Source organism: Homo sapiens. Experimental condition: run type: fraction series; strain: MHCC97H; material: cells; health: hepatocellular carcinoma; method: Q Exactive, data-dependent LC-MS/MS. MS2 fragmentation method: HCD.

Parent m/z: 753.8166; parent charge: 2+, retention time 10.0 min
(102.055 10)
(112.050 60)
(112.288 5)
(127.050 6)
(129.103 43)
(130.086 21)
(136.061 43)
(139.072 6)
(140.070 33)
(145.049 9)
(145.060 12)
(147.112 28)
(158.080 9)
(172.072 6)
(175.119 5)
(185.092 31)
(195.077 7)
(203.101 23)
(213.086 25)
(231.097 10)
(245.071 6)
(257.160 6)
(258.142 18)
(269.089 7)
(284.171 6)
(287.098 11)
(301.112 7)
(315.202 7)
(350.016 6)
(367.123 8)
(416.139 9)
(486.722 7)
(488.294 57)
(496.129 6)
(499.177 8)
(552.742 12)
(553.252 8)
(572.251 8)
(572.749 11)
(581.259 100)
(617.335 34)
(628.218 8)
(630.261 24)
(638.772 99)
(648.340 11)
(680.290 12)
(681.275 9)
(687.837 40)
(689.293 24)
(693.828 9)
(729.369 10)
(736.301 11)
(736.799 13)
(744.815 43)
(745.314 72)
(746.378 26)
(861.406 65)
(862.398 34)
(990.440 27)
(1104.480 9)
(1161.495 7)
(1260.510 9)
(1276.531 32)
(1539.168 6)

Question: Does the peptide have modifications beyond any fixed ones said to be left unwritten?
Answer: Yes, namely deamidation on N3.

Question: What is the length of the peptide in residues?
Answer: Length: 13 residues.

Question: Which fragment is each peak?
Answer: 102.055 [a1] | 129.103 [y1-18] | 130.086 [y1-17] | 147.112 [y1] | 172.072 [int. GN] | 203.101 [a2] | 213.086 [b2-18] | 231.097 [b2] | 257.160 [y2-18] | 258.142 [y2-17] | 287.098 [int. N(+0.98)GN] | 301.112 [int. GNE] | 416.139 [int. N(+0.98)GNE] | 486.722 [y8-18(2+)] | 488.294 [y4] | 499.177 [b5-18] | 552.742 [y9(2+)] | 572.251 [y10-18(2+)] | 572.749 [y10-17(2+)] | 581.259 [y10(2+)] | 617.335 [y5] | 628.218 [b6-18] | 630.261 [y11-17(2+)] | 638.772 [y11(2+)] | 680.290 [y12-18(2+)] | 689.293 [y12(2+)] | 744.815 [precursor-18(2+)] | 745.314 [precursor-17(2+)] | 746.378 [y6] | 861.406 [y7] | 990.440 [y8] | 1104.480 [y9] | 1161.495 [y10] | 1276.531 [y11]

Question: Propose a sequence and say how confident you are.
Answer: ETN(+0.98)GNEDEEGRQK
Reliability: 0.99
Other candidates: none in contention

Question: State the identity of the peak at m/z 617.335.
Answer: For m/z 617.335, the assignment is y5: the last 5 residues (EGRQK), charge 1+.